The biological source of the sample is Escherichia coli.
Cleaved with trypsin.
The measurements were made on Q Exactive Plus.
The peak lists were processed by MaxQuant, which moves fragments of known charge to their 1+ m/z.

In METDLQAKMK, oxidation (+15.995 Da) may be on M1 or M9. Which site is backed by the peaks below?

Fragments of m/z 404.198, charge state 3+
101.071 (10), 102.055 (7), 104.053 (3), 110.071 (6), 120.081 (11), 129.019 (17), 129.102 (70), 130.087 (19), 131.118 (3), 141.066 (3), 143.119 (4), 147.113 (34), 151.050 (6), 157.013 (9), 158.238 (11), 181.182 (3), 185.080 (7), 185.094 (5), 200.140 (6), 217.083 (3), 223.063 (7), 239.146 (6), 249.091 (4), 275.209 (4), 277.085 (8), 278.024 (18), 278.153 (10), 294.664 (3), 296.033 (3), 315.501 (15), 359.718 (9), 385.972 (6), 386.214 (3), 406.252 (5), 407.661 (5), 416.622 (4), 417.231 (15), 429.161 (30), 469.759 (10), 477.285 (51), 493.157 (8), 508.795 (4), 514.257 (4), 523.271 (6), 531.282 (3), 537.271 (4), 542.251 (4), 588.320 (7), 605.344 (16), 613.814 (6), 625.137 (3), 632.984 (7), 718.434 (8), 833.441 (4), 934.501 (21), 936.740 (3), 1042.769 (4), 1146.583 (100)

It is on M1, making the peptide M(ox)ETDLQAKMK. There is a fit between y4 at 477.285, y5 at 605.344 and y8 at 934.501 and M1, and none between y4 at 477.285, y5 at 605.344 and y8 at 934.501 and M9.

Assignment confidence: firm
Ions assigned: 101.071 [Q immonium], 102.055 [E immonium], 104.053 [M immonium], 129.102 [y1-18], 130.087 [y1-17], 147.113 [y1], 239.146 [y4^2], 249.091 [a2], 277.085 [b2], 278.153 [y2], 294.664 [y5-17^2], 359.718 [y6^2], 406.252 [y3], 417.231 [y7^2], 429.161 [b4-64], 477.285 [y4], 493.157 [b4], 523.271 [y9-18^2], 588.320 [y5-17], 605.344 [y5], 718.434 [y6], 934.501 [y8]